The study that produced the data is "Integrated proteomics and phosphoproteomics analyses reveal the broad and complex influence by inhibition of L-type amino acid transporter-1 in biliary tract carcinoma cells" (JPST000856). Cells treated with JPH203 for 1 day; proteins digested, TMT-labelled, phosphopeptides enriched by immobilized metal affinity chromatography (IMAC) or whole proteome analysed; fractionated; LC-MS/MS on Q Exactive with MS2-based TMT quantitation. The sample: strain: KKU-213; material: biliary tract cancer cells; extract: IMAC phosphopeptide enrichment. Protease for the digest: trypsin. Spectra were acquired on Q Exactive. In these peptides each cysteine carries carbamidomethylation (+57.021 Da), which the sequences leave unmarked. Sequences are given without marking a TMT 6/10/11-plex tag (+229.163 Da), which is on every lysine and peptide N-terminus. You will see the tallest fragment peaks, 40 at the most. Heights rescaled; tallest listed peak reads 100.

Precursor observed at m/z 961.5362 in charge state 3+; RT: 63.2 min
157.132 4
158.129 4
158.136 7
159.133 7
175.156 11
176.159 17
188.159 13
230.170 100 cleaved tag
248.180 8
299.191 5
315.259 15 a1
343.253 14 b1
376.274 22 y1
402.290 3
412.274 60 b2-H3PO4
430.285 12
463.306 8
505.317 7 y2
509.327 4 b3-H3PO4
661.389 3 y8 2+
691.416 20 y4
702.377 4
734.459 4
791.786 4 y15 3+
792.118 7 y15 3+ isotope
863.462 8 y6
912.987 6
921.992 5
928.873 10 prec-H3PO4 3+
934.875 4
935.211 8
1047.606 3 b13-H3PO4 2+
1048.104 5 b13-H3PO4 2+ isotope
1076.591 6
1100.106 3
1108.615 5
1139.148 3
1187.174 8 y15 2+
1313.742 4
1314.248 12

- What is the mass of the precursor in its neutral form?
  2881.587 Da, where the mass equals 3 times (m/z − 1.00728).

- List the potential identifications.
  IS(+79.97)PPIKEEETKGDSVEK
Probability: 0.98